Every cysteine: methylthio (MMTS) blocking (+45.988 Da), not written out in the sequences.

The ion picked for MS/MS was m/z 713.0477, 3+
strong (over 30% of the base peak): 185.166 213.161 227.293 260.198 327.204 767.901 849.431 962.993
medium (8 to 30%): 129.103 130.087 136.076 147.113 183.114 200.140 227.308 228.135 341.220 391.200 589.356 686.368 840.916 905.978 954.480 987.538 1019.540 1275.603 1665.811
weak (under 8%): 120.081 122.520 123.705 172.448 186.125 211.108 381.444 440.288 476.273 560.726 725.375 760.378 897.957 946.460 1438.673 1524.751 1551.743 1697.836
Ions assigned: {"147.113": "y1", "260.198": "y2", "476.273": "y4", "589.356": "y5", "987.538": "y9", "686.368": "y12++", "767.901": "y13++", "849.431": "y14++", "905.978": "y15++", "962.993": "y16++", "1019.540": "y17++", "213.161": "b2", "327.204": "b3", "440.288": "b4", "129.103": "y1-H2O", "130.087": "y1-NH3", "840.916": "y14-NH3++", "954.480": "y16-NH3++", "185.166": "a2", "200.140": "int LN-CO", "228.135": "int LN", "341.220": "int LNL", "391.200": "int NLY", "136.076": "imm Y"}
Match: VLNLYYNNRPVSDLSELK (0.99)
Theoretical neutral mass: 2136.1215 Da | Mass error: -0.1 ppm | Bonds covered: 11 of 17 | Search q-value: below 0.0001 | Stretches of unproven order: N7-R9, P10-D13, S15-E16

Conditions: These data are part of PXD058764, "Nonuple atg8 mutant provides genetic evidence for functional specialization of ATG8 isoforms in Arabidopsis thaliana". This one is from Arabidopsis thaliana. Recorded for this sample: strain: Col-0; material: seedlings, 7-day-old; extract: streptavidin pull-down of biotinylated proteins, on-bead trypsin digest. Proteolysis: trypsin. The fragmentation method was HCD, and the measurements were made on Orbitrap Exploris 480.